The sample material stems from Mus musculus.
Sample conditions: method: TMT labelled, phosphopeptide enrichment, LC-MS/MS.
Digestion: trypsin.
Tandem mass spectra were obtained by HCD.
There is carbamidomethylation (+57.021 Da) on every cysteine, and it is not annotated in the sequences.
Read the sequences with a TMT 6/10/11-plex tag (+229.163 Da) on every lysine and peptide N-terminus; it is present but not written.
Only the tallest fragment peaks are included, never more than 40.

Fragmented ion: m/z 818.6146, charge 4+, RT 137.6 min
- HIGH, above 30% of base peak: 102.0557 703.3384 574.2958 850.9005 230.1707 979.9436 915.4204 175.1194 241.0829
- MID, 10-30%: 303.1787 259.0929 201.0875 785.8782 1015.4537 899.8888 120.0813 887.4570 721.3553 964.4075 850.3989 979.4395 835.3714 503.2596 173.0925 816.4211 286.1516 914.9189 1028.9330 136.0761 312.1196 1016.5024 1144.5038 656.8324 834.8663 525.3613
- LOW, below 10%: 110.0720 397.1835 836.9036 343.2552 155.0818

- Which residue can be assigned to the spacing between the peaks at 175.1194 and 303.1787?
  Taking the difference yields 128.0593, in agreement with glutamine (Q), residue mass 128.0586.

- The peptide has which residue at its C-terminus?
  Arginine, R.

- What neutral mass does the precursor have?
  That works out to 3270.429 Da: (m/z − 1.00728) × 4.

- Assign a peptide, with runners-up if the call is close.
  1) ILS[Phospho]DREEEEEEEEEAEEALEAAEQR 99%

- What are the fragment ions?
  102.06 immonium E; 175.12 y1+; 230.17 intact tag; 286.15 y2-NH3+; 303.18 y2+; 343.26 b1+; 503.26 y4+; 525.36 b3-H3PO4+; 574.30 y5+; 656.83 b9-H3PO4++; 703.34 y6+; 721.36 b10-H3PO4++; 785.88 b11-H3PO4++; 816.42 y7+; 834.87 b11++; 835.37 b11++ isotope; 850.40 b12-H3PO4++; 887.46 y8+; 914.92 b13-H3PO4++; 979.44 b14-H3PO4++; 979.94 b14-H3PO4++ isotope; 1016.50 y9+

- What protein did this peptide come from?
  1-phosphatidylinositol 4,5-bisphosphate phosphodiesterase delta-3 (Plcd3, Q8K2J0), residues 490 to 514.

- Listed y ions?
  y1, y2, y4, y5, y6, y7, y8 and y9.

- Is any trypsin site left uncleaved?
  No cut occurred after R5, so the count is 1.